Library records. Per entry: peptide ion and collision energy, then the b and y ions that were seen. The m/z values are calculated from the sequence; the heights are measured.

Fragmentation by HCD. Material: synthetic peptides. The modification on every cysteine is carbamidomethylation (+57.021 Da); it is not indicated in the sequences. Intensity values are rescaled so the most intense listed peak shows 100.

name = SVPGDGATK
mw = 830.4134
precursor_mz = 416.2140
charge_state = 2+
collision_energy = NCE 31
(645.320 | 62) = y7,(548.267 | 42) = y6,
(491.246 | 8) = y5,(376.219 | 14) = y4,
(323.164 | 100) = y7++,(319.198 | 2) = y3,
(248.160 | 9) = y2,(187.108 | 13) = b2,
(147.113 | 20) = y1
END

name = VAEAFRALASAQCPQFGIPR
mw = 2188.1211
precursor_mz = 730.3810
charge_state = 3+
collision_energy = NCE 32
(1375.679 | 11) = b13,(1260.615 | 3) = y11,
(1215.648 | 20) = b12,(1173.583 | 7) = y10,
(1102.546 | 7) = y9,(1087.589 | 16) = b11,
(1045.534 | 11) = y19++,(1016.552 | 11) = b10,
(1010.015 | 12) = y18++,(974.488 | 26) = y8,
(945.494 | 6) = y17++,(929.520 | 16) = b9,
(909.975 | 7) = y16++,(858.483 | 14) = b8,
(836.441 | 3) = y15++,(814.457 | 100) = y7,
(758.390 | 2) = y14++,(745.399 | 6) = b7,
(717.404 | 13) = y6,(688.343 | 10) = b13++,
(666.330 | 2) = y12++,(608.328 | 4) = b12++,
(589.346 | 23) = y5,(544.298 | 2) = b11++,
(508.780 | 3) = b10++,(487.747 | 9) = y8++,
(465.264 | 4) = b9++,(442.277 | 21) = y4,
(429.745 | 1) = b8++,(407.732 | 23) = y7++,
(385.256 | 4) = y3,(371.193 | 2) = b4,
(359.206 | 2) = y6++,(300.155 | 7) = b3,
(272.172 | 41) = y2,(175.119 | 13) = y1,
(171.113 | 24) = b2
END

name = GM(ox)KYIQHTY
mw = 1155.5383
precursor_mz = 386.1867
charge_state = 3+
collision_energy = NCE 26
(824.394 | 10) = y6,(737.365 | 7) = b6,
(661.330 | 23) = y5,(609.307 | 7) = b5,
(550.266 | 37) = y8++,(548.246 | 74) = y4,
(496.222 | 84) = b4,(488.239 | 21) = b8++,
(476.748 | 100) = y7++,(437.716 | 24) = b7++,
(420.188 | 45) = y3,(412.701 | 3) = y6++,
(369.186 | 3) = b6++,(333.159 | 35) = b3,
(331.169 | 11) = y5++,(305.157 | 3) = b5++,
(283.129 | 58) = y2,(274.627 | 6) = y4++,
(248.615 | 3) = b4++,(205.064 | 22) = b2,
(182.081 | 60) = y1,(167.083 | 1) = b3++
END

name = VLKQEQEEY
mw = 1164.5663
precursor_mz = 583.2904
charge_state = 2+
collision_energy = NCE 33
(1066.505 | 24) = y8,(984.500 | 14) = b8,
(953.421 | 69) = y7,(855.457 | 22) = b7,
(825.326 | 3) = y6,(726.414 | 20) = b6,
(598.356 | 16) = b5,(568.225 | 3) = y4,
(469.313 | 16) = b4,(428.232 | 8) = b7++,
(363.711 | 6) = b6++,(341.255 | 5) = b3,
(311.124 | 7) = y2,(213.160 | 29) = b2,
(182.081 | 100) = y1
END